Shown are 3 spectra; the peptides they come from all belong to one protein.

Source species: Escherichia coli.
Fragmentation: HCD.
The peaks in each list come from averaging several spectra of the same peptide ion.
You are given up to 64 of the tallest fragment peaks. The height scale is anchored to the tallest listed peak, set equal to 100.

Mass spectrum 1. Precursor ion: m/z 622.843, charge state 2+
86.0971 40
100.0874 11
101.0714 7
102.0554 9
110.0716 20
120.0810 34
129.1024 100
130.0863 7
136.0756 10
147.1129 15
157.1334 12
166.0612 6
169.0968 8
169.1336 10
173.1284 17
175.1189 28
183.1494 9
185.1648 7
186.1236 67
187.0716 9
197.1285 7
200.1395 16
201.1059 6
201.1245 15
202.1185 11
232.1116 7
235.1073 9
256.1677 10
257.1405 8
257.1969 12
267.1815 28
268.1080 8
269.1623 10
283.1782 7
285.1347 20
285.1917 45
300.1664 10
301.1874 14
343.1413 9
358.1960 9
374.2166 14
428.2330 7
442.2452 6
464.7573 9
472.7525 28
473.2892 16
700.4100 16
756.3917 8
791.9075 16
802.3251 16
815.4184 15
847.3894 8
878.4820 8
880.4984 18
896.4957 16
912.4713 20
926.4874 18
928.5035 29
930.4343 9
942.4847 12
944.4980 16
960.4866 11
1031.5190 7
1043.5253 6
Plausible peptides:
  GKVP[+31.9898]MNIVAQR, 0.99
Fragment assignments:
b2	186.1236
b3	285.1917
L/I immonium	86.0971
b3-H2O	267.1815
y1	175.1189
y4	473.2892
y6	700.4100
y3	374.2166
a3	257.1969
y8	960.4866
b2-NH3	169.0968
Q immonium	101.0714

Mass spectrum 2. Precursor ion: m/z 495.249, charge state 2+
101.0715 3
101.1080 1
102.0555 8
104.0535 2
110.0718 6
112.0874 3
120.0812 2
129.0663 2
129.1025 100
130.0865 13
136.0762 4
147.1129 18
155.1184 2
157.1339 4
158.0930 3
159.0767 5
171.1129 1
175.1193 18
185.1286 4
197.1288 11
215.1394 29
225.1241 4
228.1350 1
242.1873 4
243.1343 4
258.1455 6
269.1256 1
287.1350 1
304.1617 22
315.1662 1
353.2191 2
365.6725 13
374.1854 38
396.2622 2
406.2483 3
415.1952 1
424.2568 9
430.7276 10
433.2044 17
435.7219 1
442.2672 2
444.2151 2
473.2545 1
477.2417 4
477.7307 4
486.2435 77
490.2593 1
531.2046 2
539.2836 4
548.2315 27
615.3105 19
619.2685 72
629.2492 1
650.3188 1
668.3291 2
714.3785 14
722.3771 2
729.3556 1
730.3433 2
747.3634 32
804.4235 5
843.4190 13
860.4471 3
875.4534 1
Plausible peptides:
  ELKADEER, 0.99
Fragment assignments:
precursor-H2O++	486.2435
y5	619.2685
y6++	374.1854
y6	747.3634
a2	215.1394
y4	548.2315
y2	304.1617
y1	175.1193
y3	433.2044
y6-NH3++	365.6725
y7-NH3	843.4190
y7++	430.7276
b4-H2O	424.2568
a1	102.0555
b2-H2O	225.1241
b5-H2O	539.2836
internal LK	242.1873
b2	243.1343
y1-NH3	158.0930
R-NH3 immonium	112.0874
y7	860.4471
y6-NH3	730.3433
internal KADE	444.2151
b3-H2O	353.2191
b4	442.2672
b6-H2O	668.3291
y4-NH3	531.2046
y6-H2O	729.3556
y2-NH3	287.1350
y3-H2O	415.1952
internal KAD	315.1662
K immonium	101.1080

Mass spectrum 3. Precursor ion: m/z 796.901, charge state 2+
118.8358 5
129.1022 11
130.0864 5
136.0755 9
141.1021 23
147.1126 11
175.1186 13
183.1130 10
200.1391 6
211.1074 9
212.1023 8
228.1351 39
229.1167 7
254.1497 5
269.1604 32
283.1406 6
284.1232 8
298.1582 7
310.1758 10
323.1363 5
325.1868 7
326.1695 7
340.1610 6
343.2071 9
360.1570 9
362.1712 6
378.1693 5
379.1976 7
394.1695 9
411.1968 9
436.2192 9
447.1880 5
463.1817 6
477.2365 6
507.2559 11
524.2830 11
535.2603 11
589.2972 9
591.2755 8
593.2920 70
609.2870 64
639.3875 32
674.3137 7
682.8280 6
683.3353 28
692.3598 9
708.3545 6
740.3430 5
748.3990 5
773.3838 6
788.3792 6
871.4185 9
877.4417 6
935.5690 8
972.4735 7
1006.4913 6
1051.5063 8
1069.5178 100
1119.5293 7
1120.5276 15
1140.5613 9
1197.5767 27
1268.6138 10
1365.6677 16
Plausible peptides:
  INPAGAPTYVPGE[+15.9949]YK, 0.99
Fragment assignments:
y9	1069.5178
y5	609.2870
b2	228.1351
y13++	683.3353
y11	1197.5767
y13	1365.6677
y1	147.1126
b6	524.2830
y1-H2O	129.1022
y9++	535.2603
b6-NH3	507.2559
y2	310.1758
y12	1268.6138
Y immonium	136.0755
y10	1140.5613
b2-NH3	211.1074
y7	871.4185
y9-H2O	1051.5063
y5-H2O	591.2755
internal NP	212.1023
b3	325.1868
y8	972.4735
b4-NH3	379.1976
internal PTY	362.1712
a2	200.1391
internal NPAG	340.1610
y6	708.3545
internal NPA	283.1406
internal PGE[+15.9949]Y	463.1817
internal VPG	254.1497
y1-NH3	130.0864

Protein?
Trigger factor (tig, P0A850).

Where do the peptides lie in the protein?
GKVPMNIVAQR (47-57), INPAGAPTYVPGEYK (84-98), ELKADEER (359-366).

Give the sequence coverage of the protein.
34 of 432 residues covered (8%).